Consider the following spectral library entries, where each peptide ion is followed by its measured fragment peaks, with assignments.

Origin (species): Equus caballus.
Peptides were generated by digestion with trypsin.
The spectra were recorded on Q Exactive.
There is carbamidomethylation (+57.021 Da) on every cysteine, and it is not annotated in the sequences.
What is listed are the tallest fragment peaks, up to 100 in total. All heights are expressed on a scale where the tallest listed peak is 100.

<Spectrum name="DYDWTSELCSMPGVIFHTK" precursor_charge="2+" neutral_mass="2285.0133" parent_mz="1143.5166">
<Mz>130.065 132.081 136.076 138.055 155.082 159.092 168.066 189.087 204.087 217.082 221.684 239.113 248.161 251.103 254.150 274.119 279.097 285.135 288.135 300.119 302.113 330.165 367.209 367.234 385.151 385.219 386.183 394.124 398.218 403.162 514.273 532.288 552.208 580.203 623.365 645.373 651.361 681.250 880.502 898.515 1029.553 1116.582 1276.615 1389.704 1605.776 1607.767 1706.811</Mz>
<i>17.7 10.9 23.1 21.3 9.3 100.0 10.8 5.3 8.8 9.7 5.2 16.9 19.5 63.6 11.5 20.0 45.4 29.6 9.7 5.3 18.9 8.9 22.6 15.0 10.0 36.4 12.7 62.5 8.7 9.4 8.1 49.8 8.4 10.9 8.7 26.4 26.3 11.6 15.2 76.6 13.5 13.9 26.5 16.5 14.0 10.2 9.3</i>
<ion>"" "" "imm. Y" "" "internal PG" "imm. W" "" "internal TS" "" "internal SE" "" "internal HT" "y2" "a2" "internal PGV" "internal DW-CO" "b2" "internal FH" "internal WT" "" "internal DW" "internal SEL" "y3-H2O" "internal PGVI" "internal DWT-H2O" "y3" "internal FHT" "b3" "internal IFH" "internal DWT" "y4-H2O" "y4" "a4" "b4" "" "y5" "internal PGVIFH" "b5" "y8-H2O" "y8" "y9" "y10" "y11" "y12" "y14" "" "y15"</ion>
</Spectrum>
ID confidence: 99%